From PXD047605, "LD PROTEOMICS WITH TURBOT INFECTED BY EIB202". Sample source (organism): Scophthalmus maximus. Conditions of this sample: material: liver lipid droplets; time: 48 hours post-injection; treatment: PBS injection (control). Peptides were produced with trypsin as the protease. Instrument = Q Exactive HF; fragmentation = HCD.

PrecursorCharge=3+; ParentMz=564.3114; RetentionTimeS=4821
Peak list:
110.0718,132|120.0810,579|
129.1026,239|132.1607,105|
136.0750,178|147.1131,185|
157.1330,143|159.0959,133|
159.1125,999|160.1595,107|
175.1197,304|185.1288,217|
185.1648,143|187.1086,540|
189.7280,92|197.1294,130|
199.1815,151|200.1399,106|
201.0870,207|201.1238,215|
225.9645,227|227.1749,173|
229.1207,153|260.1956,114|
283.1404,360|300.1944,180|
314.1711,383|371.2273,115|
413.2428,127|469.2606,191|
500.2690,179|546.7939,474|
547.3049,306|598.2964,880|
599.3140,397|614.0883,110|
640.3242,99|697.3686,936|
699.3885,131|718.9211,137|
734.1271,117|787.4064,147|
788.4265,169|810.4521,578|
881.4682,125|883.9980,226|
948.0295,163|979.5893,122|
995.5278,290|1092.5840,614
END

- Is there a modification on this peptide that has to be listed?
  The answer is no.

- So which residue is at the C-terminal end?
  That is arginine (R).

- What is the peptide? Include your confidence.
  SVLAEVPGQLVEFFR
P(correct): 99%
Lower-ranked matches: none in contention

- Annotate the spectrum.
  y1 = 175.1197; y3 = 469.2606; y4 = 598.2964; y5 = 697.3686; y6 = 810.4521; y8 = 995.5278; y9 = 1092.5840; y9^2 = 546.7939; b2 = 187.1086; b3 = 300.1944; b4 = 371.2273; b5 = 500.2690; b9 = 881.4682; a2 = 159.1125; LA-CO internal = 157.1330; LA internal = 185.1288; VP internal = 197.1294; AE internal = 201.0870; EV-CO internal = 201.1238; EV internal = 229.1207; PGQ internal = 283.1404; LAE internal = 314.1711; VLAE internal = 413.2428; imm(F) = 120.0810

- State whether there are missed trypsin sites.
  None present.

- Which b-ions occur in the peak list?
  b2, b3, b4, b5 and b9.

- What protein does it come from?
  Copine-3 (SMAX5B_001838, A0A2U9CW43), residues 505 to 519 (other genes whose proteins hold it: 2).